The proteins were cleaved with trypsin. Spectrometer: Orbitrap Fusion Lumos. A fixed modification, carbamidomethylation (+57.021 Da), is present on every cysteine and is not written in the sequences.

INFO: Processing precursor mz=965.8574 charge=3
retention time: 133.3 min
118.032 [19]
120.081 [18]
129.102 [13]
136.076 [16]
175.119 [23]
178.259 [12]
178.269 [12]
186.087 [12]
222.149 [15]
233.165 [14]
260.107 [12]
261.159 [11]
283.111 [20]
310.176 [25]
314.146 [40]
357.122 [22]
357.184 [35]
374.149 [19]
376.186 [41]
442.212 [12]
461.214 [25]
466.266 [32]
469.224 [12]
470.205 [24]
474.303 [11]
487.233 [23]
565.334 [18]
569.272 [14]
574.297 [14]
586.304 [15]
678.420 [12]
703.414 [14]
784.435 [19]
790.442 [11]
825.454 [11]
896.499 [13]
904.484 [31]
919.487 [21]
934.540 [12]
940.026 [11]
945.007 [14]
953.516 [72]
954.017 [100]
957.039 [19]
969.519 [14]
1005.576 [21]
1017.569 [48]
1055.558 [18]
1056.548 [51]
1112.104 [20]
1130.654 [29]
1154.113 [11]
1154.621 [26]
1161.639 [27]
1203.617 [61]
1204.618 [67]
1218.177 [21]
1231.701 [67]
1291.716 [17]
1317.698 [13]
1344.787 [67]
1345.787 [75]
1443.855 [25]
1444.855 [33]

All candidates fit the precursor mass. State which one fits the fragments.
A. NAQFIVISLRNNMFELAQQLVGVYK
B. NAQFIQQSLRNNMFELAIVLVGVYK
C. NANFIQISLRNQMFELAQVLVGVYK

NAQFIVISLRNNMFELAQQLVGVYK (A).

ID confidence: 99%
What each peak is: immonium F 120.081, y1-H2O 129.102, immonium Y 136.076, b2 186.087, y2 310.176, b3 314.146, b4 461.214, y4 466.266, y5 565.334, b5 574.297, y6 678.420, y8 934.540, y9 1005.576, y18^2 1055.558, y19^2 1112.104, y20^2 1161.639, y21^2 1218.177, y22^2 1291.716